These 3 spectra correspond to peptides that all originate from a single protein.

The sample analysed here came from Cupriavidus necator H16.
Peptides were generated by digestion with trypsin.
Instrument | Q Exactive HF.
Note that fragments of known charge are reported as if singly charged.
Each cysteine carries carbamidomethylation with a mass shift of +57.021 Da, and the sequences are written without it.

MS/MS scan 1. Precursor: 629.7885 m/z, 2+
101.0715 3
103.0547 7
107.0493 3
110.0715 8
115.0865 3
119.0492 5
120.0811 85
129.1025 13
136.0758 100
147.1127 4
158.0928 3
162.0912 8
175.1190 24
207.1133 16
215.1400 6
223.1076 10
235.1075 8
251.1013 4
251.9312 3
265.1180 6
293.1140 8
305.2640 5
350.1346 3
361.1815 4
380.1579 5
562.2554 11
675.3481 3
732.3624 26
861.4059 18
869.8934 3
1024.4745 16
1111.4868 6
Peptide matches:
- FSYEGLNSADR (secure)
Fragment matches:
ion	m/z
Imm-F	120.0811
Imm-Y	136.0758
y1-NH3	158.0928
y1	175.1190
a2	207.1133
SY-CO internal	223.1076
b2	235.1075
SY internal	251.1013
YE-CO internal	265.1180
YE internal	293.1140
YEG internal	350.1346
y3	361.1815
b3-H2O	380.1579
y5	562.2554
y6	675.3481
y7	732.3624
y8	861.4059
y9	1024.4745
y10	1111.4868

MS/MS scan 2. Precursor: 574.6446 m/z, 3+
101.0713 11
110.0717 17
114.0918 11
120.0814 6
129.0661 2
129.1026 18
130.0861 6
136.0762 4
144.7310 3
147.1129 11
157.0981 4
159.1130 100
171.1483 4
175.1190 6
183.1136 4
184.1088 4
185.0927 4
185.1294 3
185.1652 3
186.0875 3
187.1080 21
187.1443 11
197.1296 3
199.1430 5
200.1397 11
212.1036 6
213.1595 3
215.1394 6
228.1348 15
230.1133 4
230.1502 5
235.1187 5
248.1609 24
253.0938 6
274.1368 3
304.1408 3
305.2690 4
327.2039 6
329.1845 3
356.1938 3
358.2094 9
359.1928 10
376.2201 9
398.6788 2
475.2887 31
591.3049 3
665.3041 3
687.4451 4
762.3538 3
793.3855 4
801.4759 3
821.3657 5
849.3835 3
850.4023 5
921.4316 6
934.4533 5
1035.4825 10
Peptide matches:
- SVSPHDGLGANLVVQTK (secure)
Fragment matches:
ion	m/z
Imm-Q	101.0713
Imm-H	110.0717
GA internal	129.0661
y1-H2O	129.1026
y1-NH3	130.0861
y1	147.1129
SP-CO internal	157.0981
a2	159.1130
VV-CO internal	171.1483
SP internal	185.0927
LV-CO internal	185.1652
AN internal	186.0875
b2	187.1080
VV internal	199.1430
NL-CO internal	200.1397
QT-H2O internal	212.1036
LV internal	213.1595
NL internal	228.1348
QT internal	230.1133
y2-H2O	230.1502
PH internal	235.1187
y2	248.1609
HD internal	253.0938
b3	274.1368
NLV internal	327.2039
VQT internal	329.1845
LGAN internal	356.1938
y3-H2O	358.2094
y3-NH3	359.1928
y3	376.2201
y4	475.2887
y6	687.4451
b8	793.3855
y7	801.4759
b9	850.4023
b10	921.4316
b11	1035.4825

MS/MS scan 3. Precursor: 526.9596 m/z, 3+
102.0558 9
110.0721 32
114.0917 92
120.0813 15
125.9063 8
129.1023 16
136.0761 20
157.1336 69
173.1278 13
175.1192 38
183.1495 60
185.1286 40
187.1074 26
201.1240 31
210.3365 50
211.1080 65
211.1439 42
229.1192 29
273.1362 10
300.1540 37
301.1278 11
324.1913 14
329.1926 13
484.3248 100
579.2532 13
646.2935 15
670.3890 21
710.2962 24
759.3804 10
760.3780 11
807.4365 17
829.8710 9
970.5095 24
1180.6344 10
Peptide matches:
- IADVPIYHADPIVR (secure)
Fragment matches:
ion	m/z
Imm-H	110.0721
Imm-Y	136.0761
a2	157.1336
y1	175.1192
PI-CO internal	183.1495
b2	185.1286
PI internal	211.1439
YH-CO internal	273.1362
b3	300.1540
YH internal	301.1278
y4	484.3248
y6	670.3890
y8	970.5095
y10	1180.6344

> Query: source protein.
NADH-quinone oxidoreductase (nuoG, Q0KCS4).

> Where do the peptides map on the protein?
SVSPHDGLGANLVVQTK (221-237), FSYEGLNSADR (263-273), IADVPIYHADPIVR (679-692).

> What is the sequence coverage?
Coverage = 42/788 residues = 5%.